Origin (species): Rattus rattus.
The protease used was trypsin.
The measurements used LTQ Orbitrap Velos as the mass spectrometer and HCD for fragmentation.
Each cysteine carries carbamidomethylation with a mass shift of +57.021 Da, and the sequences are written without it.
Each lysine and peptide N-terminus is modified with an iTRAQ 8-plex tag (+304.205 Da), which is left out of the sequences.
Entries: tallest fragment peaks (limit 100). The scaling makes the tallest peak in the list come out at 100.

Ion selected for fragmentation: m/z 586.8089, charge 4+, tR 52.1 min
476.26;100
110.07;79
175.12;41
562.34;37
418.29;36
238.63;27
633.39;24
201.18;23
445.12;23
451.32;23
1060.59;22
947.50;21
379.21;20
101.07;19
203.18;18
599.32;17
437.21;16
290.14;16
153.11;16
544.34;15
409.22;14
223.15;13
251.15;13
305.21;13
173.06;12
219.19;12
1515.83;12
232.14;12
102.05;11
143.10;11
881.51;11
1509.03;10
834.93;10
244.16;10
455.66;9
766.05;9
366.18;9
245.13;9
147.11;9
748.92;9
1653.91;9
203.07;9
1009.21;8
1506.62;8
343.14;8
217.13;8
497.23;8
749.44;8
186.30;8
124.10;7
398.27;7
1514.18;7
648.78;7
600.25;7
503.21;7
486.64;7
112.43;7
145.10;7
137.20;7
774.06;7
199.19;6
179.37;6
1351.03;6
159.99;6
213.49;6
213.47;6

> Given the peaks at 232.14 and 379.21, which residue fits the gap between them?
The gap comes to 147.07. The residue that fits is phenylalanine (F), residue mass 147.07.

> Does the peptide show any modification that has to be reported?
Negative.

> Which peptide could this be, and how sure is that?
1. LSGAQADLHIGEGDSIPFGR (confidence 0.99)

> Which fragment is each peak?
101.07,Q immonium
102.05,E immonium
110.07,H immonium
173.06,internal GD
175.12,y1
203.07,internal DS
217.13,internal PF-CO
223.15,internal LH-CO
232.14,y2
238.63,y4++
245.13,internal PF
251.15,internal LH
305.21,intact tag
366.18,internal DLH
379.21,y3
418.29,b1
437.21,internal ADLH
476.26,y4
544.34,b3-H2O
562.34,b3
599.32,b9++
633.39,b4
748.92,b12++
834.93,b14++
947.50,b7
1060.59,b8

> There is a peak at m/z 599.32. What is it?
m/z 599.32 is assigned as b9++, that is, the first 9 residues (LSGAQADLH), charge 2+.

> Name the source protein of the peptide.
Persulfide dioxygenase ETHE1, mitochondrial (Ethe1, A6J903, Rattus norvegicus), residues 105 to 124.

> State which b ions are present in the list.
b1, b3, b4, b7, b8, b9, b12 and b14.

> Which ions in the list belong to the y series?
y1, y2, y3 and y4.